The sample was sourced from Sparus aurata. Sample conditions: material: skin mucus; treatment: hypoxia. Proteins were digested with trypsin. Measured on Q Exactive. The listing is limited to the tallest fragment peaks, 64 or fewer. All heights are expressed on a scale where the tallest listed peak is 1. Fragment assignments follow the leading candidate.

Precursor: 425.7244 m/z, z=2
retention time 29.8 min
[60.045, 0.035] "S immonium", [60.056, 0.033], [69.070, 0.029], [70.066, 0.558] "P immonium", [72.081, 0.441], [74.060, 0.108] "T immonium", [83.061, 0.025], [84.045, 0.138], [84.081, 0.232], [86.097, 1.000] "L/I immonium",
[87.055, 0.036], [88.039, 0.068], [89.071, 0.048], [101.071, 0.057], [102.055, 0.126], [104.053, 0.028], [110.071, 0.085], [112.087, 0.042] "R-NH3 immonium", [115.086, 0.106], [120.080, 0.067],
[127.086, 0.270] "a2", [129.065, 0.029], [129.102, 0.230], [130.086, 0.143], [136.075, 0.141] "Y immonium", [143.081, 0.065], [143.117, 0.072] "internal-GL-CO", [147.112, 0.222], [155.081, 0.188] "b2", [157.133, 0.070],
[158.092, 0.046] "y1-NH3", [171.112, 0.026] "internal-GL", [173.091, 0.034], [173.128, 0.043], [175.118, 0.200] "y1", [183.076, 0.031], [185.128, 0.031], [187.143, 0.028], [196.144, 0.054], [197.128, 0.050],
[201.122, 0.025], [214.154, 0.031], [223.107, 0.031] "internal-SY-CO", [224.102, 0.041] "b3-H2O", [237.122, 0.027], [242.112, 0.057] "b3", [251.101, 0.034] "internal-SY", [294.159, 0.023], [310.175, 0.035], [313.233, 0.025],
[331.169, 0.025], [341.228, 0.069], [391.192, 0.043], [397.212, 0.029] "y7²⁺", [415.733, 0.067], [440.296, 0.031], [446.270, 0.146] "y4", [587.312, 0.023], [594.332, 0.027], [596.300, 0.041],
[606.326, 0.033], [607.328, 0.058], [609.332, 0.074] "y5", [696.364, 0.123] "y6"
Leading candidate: GPSYGLTR (confident, 99%)
Modifications: none
Chemical formula: C37H59N11O12
Calculated monoisotopic mass: 849.4345 Da
Error: -0.3 ppm
Matched intensity: 51%
Backbone bonds with an ion: 5 of 7
Precursor neutral mass: 849.434 Da
Order taken from the database: G5-T7